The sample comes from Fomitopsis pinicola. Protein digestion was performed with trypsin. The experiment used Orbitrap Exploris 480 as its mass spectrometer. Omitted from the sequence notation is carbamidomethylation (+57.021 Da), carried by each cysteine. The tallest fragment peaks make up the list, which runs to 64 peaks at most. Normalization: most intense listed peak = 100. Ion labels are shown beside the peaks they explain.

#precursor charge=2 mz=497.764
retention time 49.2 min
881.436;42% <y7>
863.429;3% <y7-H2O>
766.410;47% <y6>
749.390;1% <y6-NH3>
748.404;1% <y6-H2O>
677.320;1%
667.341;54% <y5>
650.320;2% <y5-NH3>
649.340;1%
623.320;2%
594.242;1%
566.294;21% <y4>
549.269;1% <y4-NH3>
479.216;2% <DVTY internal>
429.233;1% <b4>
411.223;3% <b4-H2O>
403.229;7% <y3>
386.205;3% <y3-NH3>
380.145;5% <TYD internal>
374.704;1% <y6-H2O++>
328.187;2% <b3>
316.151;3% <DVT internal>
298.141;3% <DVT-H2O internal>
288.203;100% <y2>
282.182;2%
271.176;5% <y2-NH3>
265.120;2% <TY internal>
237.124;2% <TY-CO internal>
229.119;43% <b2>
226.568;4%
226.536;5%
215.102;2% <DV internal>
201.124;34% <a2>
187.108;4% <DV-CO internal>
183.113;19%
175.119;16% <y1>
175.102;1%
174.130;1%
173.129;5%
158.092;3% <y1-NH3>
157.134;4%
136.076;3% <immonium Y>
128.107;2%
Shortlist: {"LDVTYDIR": "99%"}
PTMs: none
Matched intensity: 90%
Bond coverage: 7 of 7
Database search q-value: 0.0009
Measured neutral mass: 993.513 Da